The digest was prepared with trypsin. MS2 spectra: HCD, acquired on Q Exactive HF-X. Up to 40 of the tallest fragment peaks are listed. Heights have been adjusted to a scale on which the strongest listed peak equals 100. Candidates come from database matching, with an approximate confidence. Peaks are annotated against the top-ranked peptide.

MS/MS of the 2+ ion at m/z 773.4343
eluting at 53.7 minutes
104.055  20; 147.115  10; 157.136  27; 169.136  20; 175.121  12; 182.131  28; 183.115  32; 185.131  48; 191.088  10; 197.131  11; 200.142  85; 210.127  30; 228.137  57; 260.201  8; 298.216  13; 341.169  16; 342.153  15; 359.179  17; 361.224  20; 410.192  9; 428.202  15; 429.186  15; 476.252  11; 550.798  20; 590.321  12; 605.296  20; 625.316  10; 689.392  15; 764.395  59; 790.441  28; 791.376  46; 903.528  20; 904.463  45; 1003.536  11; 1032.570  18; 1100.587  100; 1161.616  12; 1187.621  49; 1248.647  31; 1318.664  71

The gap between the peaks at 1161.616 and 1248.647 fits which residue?
Spacing 87.031 -> serine (S), residue mass 87.032.

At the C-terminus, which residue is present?
K, that is, lysine.

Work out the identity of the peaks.
147.115: y1, 260.201: y2, 689.392: y6, 790.441: y7, 903.528: y8, 1032.570: y9, 1161.616: y10, 1248.647: y11, 185.131: b2, 298.216: b3, 157.136: a2

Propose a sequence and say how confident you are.
ALLSEELTSDNIIK (prob. 0.99)

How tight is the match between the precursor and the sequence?
Calc. m/z 773.4222, error +15.7 ppm.